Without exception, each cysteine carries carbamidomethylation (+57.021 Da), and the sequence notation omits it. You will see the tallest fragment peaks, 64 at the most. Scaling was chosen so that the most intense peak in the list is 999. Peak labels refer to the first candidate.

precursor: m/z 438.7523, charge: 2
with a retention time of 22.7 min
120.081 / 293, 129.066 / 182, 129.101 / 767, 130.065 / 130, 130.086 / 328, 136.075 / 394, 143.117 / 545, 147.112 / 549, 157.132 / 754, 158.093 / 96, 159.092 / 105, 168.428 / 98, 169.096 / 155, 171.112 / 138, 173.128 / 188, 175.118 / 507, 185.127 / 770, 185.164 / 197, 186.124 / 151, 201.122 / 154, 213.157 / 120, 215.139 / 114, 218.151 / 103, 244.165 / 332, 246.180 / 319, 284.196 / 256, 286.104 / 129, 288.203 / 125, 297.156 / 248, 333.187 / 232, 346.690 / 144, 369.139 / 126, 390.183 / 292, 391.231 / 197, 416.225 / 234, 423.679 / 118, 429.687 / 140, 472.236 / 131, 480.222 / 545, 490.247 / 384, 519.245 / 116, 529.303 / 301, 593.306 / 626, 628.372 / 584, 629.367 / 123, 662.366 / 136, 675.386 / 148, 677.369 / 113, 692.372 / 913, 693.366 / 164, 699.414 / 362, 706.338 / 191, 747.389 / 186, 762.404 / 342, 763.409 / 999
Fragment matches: 157.132 is a2; 158.093 is y1-NH3; 175.118 is y1; 185.127 is b2; 284.196 is b3; 297.156 is y5++; 333.187 is y3; 346.690 is y6++; 416.225 is y4-CH4SO; 480.222 is y4; 529.303 is y5-CH4SO; 593.306 is y5; 628.372 is y6-CH4SO; 692.372 is y6; 699.414 is y7-CH4SO; 763.409 is y7
Sequence: IAVIM[+15.9949]GTR
Confidence: 0.99
Also possible: -
PTMs: oxidation on M5 | Protein's organism: Caenorhabditis elegans

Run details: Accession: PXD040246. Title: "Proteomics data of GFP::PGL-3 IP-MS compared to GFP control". The sample was prepared from Caenorhabditis elegans. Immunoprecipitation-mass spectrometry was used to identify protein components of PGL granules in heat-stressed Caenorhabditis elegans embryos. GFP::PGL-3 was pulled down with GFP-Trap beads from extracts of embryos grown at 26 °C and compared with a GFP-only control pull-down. Digest: trypsin. For these measurements the instrument was Orbitrap Exploris 480 and fragmentation was done by HCD.